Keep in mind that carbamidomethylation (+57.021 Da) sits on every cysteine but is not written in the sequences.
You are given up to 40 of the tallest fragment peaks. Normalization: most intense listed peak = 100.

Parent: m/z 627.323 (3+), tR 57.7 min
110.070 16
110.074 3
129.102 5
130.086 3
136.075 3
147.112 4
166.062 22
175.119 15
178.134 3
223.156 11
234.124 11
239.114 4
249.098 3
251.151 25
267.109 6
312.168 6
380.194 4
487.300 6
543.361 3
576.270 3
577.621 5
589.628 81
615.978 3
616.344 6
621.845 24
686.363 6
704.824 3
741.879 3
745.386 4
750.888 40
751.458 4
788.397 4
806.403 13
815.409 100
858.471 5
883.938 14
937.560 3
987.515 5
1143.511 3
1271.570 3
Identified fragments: 110.070 H immonium | 175.119 y(1) | 223.156 a(2) | 239.114 internal HE-CO | 249.098 internal HE-H2O | 251.151 b(2) | 267.109 internal HE | 380.194 b(3) | 487.300 y(4) | 589.628 y(14)³⁺ | 616.344 y(5) | 621.845 y(10)²⁺ | 686.363 y(11)²⁺ | 741.879 y(12)-H2O²⁺ | 745.386 y(6) | 750.888 y(12)²⁺ | 806.403 y(13)-H2O²⁺ | 815.409 y(13)²⁺ | 858.471 y(7) | 883.938 y(14)²⁺ | 987.515 y(8)
Call: IHEEEVRELQ[Deamidated]EQLAR, 0.99
Mods: deamidation on Q10
Monoisotopic mass: 1878.9436 Da
Share of listed intensity explained: 81%
Backbone bonds with an ion: 11 of 14
Taxon: Homo sapiens
Neutral mass: 1878.947 Da

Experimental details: organism=Homo sapiens. Sample details: clinical group: histologically normal; time: adult; material: spinal cord; extract: SDS-PAGE gel protein fractionation; method: gel fractionation, LTQ Orbitrap Elite; fraction: 14. Digest: trypsin. Fragmentation type: HCD.